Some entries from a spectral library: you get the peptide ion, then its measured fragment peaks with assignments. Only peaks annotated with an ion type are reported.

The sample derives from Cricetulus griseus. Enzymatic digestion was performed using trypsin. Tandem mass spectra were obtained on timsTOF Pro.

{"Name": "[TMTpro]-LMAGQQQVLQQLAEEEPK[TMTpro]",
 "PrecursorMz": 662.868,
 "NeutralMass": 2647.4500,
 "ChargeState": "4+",
 "mz_values": [305.214,418.299,451.320,548.368,549.346,620.373,659.416,677.400,805.456,933.514,935.498,1061.582,1642.920],
 "intensity_values": [7,18,28,100,27,24,7,24,29,26,9,16,7],
 "label": ["whole tag","b1","y1","y2","b2","b3","y3-H2O","b4","b5","b6","y5","b7","b12"]}
ID confidence: secure

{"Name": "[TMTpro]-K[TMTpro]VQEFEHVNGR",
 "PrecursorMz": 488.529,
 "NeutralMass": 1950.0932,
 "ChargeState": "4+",
 "mz_values": [110.071,120.080,346.181,351.179,418.800,445.255,582.308,737.514,858.420,1093.675],
 "intensity_values": [100,45,7,7,3,5,6,4,6,4],
 "label": ["imm. H","imm. F","y3","HVN internal","b2 2+","y4","y5","b1","y7","b4"]}
ID confidence: secure